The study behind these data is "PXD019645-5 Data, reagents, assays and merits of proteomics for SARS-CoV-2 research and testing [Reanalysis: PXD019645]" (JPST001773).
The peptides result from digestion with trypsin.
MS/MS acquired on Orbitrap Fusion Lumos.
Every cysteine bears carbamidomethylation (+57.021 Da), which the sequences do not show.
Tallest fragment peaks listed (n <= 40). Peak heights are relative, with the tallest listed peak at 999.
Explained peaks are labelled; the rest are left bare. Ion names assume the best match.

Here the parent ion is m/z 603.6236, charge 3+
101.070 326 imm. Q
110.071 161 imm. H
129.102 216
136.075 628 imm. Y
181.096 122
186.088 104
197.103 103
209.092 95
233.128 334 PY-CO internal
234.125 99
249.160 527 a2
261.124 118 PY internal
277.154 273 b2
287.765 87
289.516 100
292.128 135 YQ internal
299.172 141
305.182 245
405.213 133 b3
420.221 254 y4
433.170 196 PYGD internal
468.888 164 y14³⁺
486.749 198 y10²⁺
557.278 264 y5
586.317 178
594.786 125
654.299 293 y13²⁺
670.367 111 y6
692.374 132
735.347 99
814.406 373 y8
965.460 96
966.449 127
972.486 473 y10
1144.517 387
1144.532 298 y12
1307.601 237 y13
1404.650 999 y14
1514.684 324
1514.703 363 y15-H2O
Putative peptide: LYQPYGDSAGSLHSASR (0.99)
Mods: none; Error: +0.0 ppm; Matched intensity: 71%; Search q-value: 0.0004